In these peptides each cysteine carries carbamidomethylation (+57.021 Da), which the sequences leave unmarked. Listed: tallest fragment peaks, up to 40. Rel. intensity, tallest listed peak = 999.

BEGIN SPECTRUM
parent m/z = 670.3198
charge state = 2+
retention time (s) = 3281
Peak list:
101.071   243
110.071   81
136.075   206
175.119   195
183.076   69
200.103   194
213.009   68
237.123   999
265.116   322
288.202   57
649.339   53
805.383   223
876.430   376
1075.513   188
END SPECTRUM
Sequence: TYAQAGLEEMAR - strong
Error: +0.9 ppm | Intensity explained: 90% | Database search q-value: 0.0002 | Measured neutral mass: 1338.625 Da | Order taken from the database: T1-Y2, A3-Q4, G6-A11
Peak annotations:
* 101.071 = imm. Q
* 136.075 = imm. Y
* 175.119 = y1
* 200.103 = internal-AQ
* 237.123 = a2
* 265.116 = b2
* 805.383 = y7
* 876.430 = y8
* 1075.513 = y10

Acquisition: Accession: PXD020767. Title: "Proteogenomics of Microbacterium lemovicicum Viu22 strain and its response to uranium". Taxonomy: Microbacterium sp. LEw-1055. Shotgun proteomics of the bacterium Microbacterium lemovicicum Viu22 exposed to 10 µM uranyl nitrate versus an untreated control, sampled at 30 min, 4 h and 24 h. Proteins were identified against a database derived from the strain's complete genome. Conditions of this sample: strain: Viu22. The protease here was trypsin. The measurements were made on Q Exactive HF.